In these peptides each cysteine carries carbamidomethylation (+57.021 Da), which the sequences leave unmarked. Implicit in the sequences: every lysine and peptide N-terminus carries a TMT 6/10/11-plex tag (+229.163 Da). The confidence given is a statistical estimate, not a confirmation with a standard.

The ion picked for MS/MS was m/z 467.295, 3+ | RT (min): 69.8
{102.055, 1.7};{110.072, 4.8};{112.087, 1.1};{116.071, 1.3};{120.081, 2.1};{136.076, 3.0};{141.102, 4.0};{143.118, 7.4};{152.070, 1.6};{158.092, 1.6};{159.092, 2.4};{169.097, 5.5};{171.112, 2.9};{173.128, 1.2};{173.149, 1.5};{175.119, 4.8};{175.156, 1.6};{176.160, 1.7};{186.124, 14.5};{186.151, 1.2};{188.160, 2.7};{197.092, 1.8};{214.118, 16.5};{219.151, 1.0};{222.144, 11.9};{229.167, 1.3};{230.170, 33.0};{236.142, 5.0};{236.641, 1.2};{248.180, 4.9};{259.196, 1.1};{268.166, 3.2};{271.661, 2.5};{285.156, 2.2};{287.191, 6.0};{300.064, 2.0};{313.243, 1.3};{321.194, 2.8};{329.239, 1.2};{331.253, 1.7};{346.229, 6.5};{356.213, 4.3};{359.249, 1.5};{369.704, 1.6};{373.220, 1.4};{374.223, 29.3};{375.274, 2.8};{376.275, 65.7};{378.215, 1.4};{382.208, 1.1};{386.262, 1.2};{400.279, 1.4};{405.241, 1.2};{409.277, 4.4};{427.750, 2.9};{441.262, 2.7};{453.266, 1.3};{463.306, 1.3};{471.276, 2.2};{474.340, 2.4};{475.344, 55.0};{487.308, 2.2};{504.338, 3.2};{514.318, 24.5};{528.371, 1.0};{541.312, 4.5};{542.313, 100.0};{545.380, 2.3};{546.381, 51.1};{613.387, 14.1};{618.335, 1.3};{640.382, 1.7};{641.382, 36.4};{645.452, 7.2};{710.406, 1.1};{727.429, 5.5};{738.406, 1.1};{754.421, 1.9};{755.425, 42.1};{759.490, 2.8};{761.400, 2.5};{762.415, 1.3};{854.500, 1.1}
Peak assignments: y1 (376.28), y2 (475.34), y3 (546.38), y4 (645.45), y5 (759.49), b1 (287.19), b2 (374.22), b3 (471.28), b4 (542.31), b5 (641.38), b6 (755.43), b7 (854.50), y1-NH3 (359.25), y3-H2O (528.37), b2-H2O (356.21), b3-H2O (453.27), a1 (259.20), a2 (346.23), a4 (514.32), a5 (613.39), a6 (727.43), internal-PA-CO (141.10), internal-AV-CO (143.12), internal-PA (169.10), internal-AV (171.11), internal-VN-CO (186.12), internal-VN (214.12), internal-PAV (268.17), internal-AVN (285.16), internal-PAVN (382.21), tag ion (230.17)
Best hit: GSPAVNVAVK 99%
Calculated mass: 1398.8600 Da
Matched intensity: 82%
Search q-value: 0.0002
Protein: Transthyretin (TTR, A0A8C0YWX6)
Location: 42-51
Protein's organism: Canis lupus
Observed mass: 1398.863 Da
Residues whose order the peaks leave open: none

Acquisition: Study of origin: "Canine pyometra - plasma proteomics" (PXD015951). Sample organism: Canis lupus familiaris. Conditions of this sample: material: blood plasma. Proteins were proteolysed with trypsin. Note that the instrument was Q Exactive Plus.